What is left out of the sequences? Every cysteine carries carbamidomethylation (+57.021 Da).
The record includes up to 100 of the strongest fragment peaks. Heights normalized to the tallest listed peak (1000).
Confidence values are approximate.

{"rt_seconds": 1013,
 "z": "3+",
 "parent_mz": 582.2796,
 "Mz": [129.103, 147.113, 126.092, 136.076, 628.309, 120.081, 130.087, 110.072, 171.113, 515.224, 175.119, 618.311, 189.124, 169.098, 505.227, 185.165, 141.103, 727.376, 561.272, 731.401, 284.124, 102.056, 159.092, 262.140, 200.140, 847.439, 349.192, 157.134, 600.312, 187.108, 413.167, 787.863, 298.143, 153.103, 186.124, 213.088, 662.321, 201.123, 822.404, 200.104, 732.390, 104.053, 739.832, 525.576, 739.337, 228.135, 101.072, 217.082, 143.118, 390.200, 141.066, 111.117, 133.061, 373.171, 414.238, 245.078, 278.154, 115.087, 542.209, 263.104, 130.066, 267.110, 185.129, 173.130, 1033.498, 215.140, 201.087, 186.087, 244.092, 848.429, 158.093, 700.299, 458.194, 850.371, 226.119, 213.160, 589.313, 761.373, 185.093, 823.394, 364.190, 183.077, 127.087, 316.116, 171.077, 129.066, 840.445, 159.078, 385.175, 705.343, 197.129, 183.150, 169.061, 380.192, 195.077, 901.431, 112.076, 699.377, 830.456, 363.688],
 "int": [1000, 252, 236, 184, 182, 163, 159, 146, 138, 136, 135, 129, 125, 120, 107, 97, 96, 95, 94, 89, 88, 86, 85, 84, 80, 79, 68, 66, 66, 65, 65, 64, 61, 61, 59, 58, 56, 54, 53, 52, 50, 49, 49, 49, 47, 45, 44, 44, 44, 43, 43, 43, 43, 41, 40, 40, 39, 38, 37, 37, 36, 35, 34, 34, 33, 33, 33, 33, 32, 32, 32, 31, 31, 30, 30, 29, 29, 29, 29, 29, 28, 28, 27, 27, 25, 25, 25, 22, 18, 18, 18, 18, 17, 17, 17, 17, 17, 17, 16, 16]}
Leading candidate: [Acetyl]-KPAEDEWGKTPDAMK (98%)
Modifications: acetylation on the N-terminus | Theoretical neutral mass: 1743.8138 Da | Error: +1.8 ppm | Intensity explained: 33% | Protein's organism: Homo sapiens | Precursor neutral mass: 1743.817 Da | Order taken from the database: A3-W7, G8-K9, P11-D12
Fragment annotation:
y1+ 147.113
y2+ 278.154
y3+ 349.192
y5+ 561.272
y6+ 662.321
y8+ 847.439
y13++ 739.337
y14++ 787.863
y14+++ 525.576
b1+ 171.113
y1-H2O+ 129.103
y1-NH3+ 130.087
a1+ 143.118
imm E 102.056
imm M 104.053
imm W 159.092

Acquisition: The sample was sourced from Homo sapiens. Cleaved with trypsin. Fragmented using HCD.